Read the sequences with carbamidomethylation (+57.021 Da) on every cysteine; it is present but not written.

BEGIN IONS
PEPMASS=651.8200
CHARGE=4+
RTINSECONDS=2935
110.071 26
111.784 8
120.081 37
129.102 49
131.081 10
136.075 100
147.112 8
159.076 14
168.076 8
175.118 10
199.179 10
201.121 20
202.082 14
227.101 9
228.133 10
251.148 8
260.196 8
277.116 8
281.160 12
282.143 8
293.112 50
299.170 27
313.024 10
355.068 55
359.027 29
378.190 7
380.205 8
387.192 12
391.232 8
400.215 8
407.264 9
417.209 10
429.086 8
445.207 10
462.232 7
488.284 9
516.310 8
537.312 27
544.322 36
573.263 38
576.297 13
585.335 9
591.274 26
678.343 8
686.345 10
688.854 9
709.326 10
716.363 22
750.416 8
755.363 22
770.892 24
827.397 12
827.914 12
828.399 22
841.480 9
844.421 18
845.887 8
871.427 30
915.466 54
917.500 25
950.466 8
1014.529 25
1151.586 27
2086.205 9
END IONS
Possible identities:
1) QGLYELSASNFELHVAQGDHFIK selected as M+1: 85%
Chemical formula: C118H175N31O36 | Monoisotopic mass: 2602.2816 Da | Cleavages seen: 16 of 22 | Source protein: Thioredoxin domain-containing protein 5 (TXNDC5, Q8NBS9) | Protein positions: 189-211 | Protein's organism: Homo sapiens
Marked peaks: 110.071 H immonium | 120.081 F immonium | 129.102 y1-H2O | 131.081 internal-SA-CO | 136.075 Y immonium | 147.112 y1 | 159.076 internal-SA | 168.076 b2-H2O | 201.121 internal-LS | 202.082 internal-SN | 251.148 internal-LH | 260.196 y2 | 277.116 internal-FE | 281.160 b3-H2O | 282.143 b3-NH3 | 293.112 internal-YE | 299.170 b3 | 407.264 y3 | 445.207 b4-NH3 | 462.232 b4 | 544.322 y4 | 573.263 b5-H2O | 576.297 y10^2 | 591.274 b5 | 686.345 b6-H2O | 688.854 y12-NH3^2 | 716.363 y6 | 770.892 y13^2 | 827.397 y7-NH3 | 827.914 y14^2 | 828.399 y7-NH3 isotope | 844.421 y7 | 871.427 y15^2 | 915.466 y8 | 950.466 y17^2 | 1014.529 y9 | 1151.586 y10

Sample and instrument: Organism(s): Homo sapiens. Protease used: trypsin. Tandem mass spectra were obtained by HCD.